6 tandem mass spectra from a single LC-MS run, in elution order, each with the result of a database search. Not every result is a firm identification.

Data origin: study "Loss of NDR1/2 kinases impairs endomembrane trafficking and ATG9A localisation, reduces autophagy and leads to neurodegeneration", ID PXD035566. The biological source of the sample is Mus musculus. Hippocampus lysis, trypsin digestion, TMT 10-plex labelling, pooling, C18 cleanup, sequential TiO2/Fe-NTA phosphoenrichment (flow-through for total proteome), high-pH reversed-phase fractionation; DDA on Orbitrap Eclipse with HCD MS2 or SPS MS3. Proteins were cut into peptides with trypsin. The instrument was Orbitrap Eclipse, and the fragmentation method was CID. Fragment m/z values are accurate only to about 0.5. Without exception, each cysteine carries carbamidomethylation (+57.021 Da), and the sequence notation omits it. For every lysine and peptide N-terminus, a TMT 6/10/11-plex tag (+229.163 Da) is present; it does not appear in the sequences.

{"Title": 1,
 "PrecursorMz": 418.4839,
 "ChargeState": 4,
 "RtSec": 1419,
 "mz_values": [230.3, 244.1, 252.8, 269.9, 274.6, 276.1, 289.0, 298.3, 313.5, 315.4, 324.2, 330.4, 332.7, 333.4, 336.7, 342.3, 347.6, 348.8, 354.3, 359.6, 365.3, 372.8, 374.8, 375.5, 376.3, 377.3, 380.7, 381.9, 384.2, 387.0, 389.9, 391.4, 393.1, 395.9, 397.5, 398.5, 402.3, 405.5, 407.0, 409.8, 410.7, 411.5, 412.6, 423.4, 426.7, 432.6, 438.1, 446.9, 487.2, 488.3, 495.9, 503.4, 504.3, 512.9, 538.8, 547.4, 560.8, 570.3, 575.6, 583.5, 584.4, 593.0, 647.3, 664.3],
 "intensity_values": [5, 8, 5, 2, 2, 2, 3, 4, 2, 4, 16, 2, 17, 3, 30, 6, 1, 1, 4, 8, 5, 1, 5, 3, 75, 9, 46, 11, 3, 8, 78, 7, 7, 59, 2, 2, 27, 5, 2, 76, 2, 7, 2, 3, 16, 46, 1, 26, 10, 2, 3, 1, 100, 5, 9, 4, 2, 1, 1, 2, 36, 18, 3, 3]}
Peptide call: RALHNADCQK
Confidence: very strong, 98%
Also possible: n/a
Mods: only the fixed ones; Calculated mass: 1669.9088 Da; Precursor neutral mass: 1669.906 Da
Identified fragments:
504.3,y2
389.9,b8(3+)
376.3,y1
432.6,b9(3+)
584.4,b8(2+)
336.7,b7(3+)
402.3,b5-18(2+)
446.9,b6(2+)
332.7,y3(2+)
377.3,y1+i
664.3,y3

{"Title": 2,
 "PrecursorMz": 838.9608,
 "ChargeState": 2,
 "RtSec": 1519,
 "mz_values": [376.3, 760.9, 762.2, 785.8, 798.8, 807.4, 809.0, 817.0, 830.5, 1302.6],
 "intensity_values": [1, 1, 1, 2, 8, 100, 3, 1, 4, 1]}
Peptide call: RM[+15.9949]GPGATAGGAEK
Confidence: weak, 60%
Also possible: n/a
Precursor neutral mass: 1675.907 Da
Identified fragments:
376.3,y1

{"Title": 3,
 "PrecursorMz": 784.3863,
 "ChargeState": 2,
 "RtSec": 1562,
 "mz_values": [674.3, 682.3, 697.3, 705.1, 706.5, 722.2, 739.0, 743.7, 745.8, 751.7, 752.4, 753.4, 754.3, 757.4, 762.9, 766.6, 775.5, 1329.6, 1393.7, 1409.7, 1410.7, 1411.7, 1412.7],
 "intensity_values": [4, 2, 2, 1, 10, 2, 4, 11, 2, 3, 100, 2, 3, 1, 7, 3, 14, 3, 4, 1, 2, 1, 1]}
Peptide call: CYEM[+15.9949]ASHLRR
Confidence: strong, 90%
Also possible: n/a
Mods: oxidation on M4; Calculated mass: 1566.7598 Da; Precursor neutral mass: 1566.758 Da
Identified fragments:
775.5,prec-18(2+)
1393.7,b9
697.3,b9(2+)
682.3,b3

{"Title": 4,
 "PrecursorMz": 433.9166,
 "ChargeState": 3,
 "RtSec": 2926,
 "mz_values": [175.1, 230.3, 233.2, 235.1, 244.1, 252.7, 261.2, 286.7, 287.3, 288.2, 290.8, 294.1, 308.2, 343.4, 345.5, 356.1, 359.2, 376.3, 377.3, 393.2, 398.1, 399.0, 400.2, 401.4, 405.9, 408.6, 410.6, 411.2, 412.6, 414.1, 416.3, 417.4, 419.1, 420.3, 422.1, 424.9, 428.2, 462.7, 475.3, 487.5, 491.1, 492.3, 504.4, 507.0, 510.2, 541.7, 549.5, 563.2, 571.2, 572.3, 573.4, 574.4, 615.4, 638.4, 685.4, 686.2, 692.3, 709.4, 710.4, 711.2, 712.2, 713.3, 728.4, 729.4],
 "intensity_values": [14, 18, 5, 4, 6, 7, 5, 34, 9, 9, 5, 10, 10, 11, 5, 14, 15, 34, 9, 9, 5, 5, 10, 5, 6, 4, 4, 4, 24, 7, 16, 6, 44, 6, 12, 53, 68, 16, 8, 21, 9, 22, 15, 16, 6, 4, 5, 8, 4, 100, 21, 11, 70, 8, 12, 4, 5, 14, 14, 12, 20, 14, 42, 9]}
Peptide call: EQQLHFIR
Confidence: very strong, 98%
Also possible: n/a
Mods: only the fixed ones; Calculated mass: 1298.7298 Da; Precursor neutral mass: 1298.728 Da
Identified fragments:
572.3,y4
615.4,b3
428.2,prec-18(3+)
728.4,b4
286.7,y4(2+)
573.4,y4+i
507.0,b6(2+)
359.2,b1
175.1,y1
710.4,b4-18
685.4,y5
343.4,y5(2+)
288.2,y2
729.4,b4+i
686.2,y5+i

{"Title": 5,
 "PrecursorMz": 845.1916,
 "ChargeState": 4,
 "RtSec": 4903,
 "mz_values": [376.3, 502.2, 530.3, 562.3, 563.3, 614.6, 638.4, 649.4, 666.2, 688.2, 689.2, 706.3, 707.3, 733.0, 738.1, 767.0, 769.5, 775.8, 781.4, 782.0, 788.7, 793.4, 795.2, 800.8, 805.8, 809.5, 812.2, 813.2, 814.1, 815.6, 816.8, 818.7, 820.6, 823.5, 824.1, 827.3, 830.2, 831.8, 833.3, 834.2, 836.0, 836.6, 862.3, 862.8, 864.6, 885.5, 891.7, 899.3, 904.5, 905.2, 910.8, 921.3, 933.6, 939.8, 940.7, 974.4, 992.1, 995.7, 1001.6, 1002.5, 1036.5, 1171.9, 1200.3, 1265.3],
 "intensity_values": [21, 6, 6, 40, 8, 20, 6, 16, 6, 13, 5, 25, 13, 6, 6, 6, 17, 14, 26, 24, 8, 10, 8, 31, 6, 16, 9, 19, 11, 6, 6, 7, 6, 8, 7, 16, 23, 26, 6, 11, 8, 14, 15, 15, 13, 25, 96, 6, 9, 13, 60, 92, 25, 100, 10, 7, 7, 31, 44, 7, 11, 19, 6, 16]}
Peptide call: VEAHPENNRPIIQIPSSTEGEGSGSWK
Confidence: very strong, 99%
Also possible: n/a
Mods: only the fixed ones; Calculated mass: 3376.7417 Da; Precursor neutral mass: 3376.737 Da
Identified fragments:
939.8,b25(3+)
891.7,b23(3+)
921.3,b14(2+)
910.8,b24(3+)
1001.6,b26(3+)
562.3,y2
800.8,b12(2+) or b20(3+)
706.3,y4
376.3,y1
614.6,b14(3+)
1171.9,b19(2+)
769.5,y13(2+)
649.4,y3
862.8,b22(3+)
864.6,b13(2+)
707.3,y4+i
1036.5,y8
793.4,y5
563.3,y2+i
974.4,y25(3+)
666.2,b4
638.4,a4
833.3,y6-17
1200.3,b20(2+)

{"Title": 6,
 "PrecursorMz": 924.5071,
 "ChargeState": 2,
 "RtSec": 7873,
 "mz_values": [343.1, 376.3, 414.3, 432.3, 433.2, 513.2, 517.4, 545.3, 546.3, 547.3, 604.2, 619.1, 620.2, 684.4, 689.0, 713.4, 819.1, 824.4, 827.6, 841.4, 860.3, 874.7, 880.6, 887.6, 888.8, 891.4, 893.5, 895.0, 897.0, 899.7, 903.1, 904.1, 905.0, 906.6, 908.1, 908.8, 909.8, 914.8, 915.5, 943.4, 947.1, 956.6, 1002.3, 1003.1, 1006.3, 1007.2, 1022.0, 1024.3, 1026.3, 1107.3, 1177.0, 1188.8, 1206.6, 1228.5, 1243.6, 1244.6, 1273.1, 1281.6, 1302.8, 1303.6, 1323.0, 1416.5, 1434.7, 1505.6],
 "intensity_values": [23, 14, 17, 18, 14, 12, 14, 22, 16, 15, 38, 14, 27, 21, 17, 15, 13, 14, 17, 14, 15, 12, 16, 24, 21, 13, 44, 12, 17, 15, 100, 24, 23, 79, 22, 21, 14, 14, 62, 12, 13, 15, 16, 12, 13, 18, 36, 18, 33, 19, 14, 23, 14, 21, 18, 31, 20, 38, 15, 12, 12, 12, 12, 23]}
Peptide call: IIEAFMSQGEHK
Confidence: strong, 90%
Also possible: n/a
Mods: only the fixed ones; Calculated mass: 1847.0017 Da; Precursor neutral mass: 1847.000 Da
Identified fragments:
915.5,prec-18(2+)
343.1,b1
1505.6,y11
376.3,y1
1206.6,b9
513.2,y2